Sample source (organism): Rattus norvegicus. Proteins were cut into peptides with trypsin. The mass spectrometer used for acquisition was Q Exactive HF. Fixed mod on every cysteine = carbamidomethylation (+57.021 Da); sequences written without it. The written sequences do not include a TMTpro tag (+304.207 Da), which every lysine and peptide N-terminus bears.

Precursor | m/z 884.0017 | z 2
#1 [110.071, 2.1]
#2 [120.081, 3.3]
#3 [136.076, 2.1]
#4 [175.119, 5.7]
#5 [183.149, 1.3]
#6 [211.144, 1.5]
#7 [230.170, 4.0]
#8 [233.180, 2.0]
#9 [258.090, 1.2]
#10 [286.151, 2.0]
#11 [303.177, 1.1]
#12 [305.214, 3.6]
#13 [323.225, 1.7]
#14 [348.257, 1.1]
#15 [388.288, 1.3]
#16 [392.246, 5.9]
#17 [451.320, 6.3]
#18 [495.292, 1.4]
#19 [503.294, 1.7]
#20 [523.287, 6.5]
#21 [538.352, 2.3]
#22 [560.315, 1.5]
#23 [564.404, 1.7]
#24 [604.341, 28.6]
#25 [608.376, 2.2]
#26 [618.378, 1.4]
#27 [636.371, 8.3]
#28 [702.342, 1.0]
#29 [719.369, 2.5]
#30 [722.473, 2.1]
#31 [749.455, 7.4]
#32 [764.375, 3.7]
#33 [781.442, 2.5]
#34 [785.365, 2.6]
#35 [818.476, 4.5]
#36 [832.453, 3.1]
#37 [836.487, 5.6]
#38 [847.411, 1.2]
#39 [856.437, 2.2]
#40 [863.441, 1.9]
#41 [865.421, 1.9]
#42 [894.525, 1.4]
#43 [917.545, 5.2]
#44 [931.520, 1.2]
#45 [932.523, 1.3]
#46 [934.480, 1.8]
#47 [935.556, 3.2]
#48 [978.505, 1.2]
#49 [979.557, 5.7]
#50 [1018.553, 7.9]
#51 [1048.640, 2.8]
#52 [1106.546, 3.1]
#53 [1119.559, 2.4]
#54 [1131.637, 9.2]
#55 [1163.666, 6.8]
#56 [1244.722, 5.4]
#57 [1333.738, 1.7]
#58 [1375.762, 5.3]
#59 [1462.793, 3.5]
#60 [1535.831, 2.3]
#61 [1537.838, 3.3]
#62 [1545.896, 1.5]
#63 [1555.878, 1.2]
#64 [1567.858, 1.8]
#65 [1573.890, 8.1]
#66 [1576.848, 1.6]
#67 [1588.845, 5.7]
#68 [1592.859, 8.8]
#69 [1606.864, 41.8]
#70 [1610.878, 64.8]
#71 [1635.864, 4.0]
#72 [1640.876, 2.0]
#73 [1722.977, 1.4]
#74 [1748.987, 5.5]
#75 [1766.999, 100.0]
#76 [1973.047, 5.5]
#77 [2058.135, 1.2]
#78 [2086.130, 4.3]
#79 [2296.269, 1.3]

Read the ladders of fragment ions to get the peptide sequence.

From precursor m/z 884.0017 and charge 2+, the neutral mass comes to 1765.989 Da.

y ions: C-terminus first, starting mass water plus a proton (19.018):
y1 175.119: +156.101 = R
y2 303.177: +128.058 = Q
y4 503.294: +200.117 = a gap, perhaps L/I + S, or T + V
y5 604.341: +101.047 = T
y6 719.369: +115.028 = D
y7 832.453: +113.084 = L/I
y8 931.520: +99.067 = V
y9 1018.553: +87.033 = S
y10 1131.637: +113.084 = L/I
y11 1244.722: +113.085 = L/I
y12 1375.762: +131.040 = M
MH+ minus the last y ion: 391.23 = S with the terminal +304.21

From a start of one proton (1.007), the b ions read from the N-terminal end:
b1 392.246: +391.239 = S with the terminal +304.21
b2 523.287: +131.041 = M
b3 636.371: +113.084 = L/I
b4 749.455: +113.084 = L/I
b5 836.487: +87.032 = S
b6 935.556: +99.069 = V
b7 1048.640: +113.084 = L/I
b8 1163.666: +115.026 = D

From these steps alone: SMLLSVLDT<200.117>QR. I and L are not distinguished.

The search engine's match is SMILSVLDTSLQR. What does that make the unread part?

The gap of 200.117 is SL, calculated 200.116.
Its calculated mass is 1765.993 Da, and the precursor gives 1765.989.

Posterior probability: 99%
Fragment annotation: 1767.00 is p, 604.34 is y5, 1131.64 is y10, 636.37 is b3, 1018.55 is y9, 749.46 is b4, 1163.67 is b8, 523.29 is b2, 392.25 is b1, 175.12 is y1, 836.49 is b5, 1244.72 is y11, 1375.76 is y12, 917.55 is b6-H2O, 818.48 is b5-H2O, 305.21 is whole tag, 935.56 is b6, 832.45 is y7, 1048.64 is b7, 719.37 is y6, 608.38 is a3, 286.15 is y2-NH3, 503.29 is y4, 1333.74 is b10-H2O, 495.29 is a2, 932.52 is y8 M+1, 931.52 is y8, 303.18 is y2, 702.34 is y6-NH3